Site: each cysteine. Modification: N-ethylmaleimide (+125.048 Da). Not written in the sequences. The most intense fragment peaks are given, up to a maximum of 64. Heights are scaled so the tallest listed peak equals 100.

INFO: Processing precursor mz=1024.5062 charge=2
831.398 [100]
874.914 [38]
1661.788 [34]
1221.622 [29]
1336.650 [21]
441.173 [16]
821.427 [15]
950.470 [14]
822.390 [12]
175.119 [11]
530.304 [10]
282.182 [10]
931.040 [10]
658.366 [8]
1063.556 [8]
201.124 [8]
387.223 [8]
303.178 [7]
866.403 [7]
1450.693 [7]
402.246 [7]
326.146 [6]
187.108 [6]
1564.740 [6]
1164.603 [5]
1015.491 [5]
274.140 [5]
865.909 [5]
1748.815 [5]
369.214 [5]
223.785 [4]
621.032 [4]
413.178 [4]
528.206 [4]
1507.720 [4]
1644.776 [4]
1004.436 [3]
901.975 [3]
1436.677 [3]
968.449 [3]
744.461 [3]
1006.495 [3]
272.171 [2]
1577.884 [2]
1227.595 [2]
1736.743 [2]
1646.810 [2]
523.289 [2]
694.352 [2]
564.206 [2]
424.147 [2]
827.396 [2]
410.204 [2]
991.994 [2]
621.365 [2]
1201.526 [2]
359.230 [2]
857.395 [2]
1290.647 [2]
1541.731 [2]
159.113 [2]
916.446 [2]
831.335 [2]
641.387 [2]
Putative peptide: ISVSPGGNN(+0.98)GTLEYQQVQR
Match probability: 99%
PTMs: deamidation on N9
Formula: C86H138N26O32
Error: +0.4 ppm
Bond coverage: 17 of 18
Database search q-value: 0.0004
Protein: Short stop, isoform A (shot, A1Z9J1)
Taxon: Drosophila melanogaster
Neutral mass: 2046.998 Da
Peaks accounted for: int(SV-CO) = 159.113 | y1 = 175.119 | int(SV) = 187.108 | b2 = 201.124 | int(SVS) = 274.140 | b3-H2O = 282.182 | y2 = 303.178 | int(PGGN) = 326.146 | a4 = 359.230 | b4-H2O = 369.214 | b4 = 387.223 | y3 = 402.246 | int(PGGNN(+0.98)) = 441.173 | b6-H2O = 523.289 | y4 = 530.304 | y5 = 658.366 | b8-H2O = 694.352 | y6 = 821.427 | y15-H2O++ = 822.390 | b9 = 827.396 | y15++ = 831.398 | y16-H2O++ = 865.909 | b10-H2O = 866.403 | y16++ = 874.914 | y7 = 950.470 | y8 = 1063.556 | y9 = 1164.603 | y10 = 1221.622 | b13 = 1227.595 | y11 = 1336.650 | y12 = 1450.693 | y13 = 1507.720 | y14 = 1564.740 | y15-NH3 = 1644.776 | y15 = 1661.788 | y16 = 1748.815

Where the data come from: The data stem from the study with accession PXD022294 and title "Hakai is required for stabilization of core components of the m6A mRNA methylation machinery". The sample was prepared from Drosophila melanogaster. Conditions of this sample: strain: S2R+; material: cells; genotype: control knockdown (lacZ dsRNA). Digested with trypsin. Setup: Q Exactive Plus, HCD.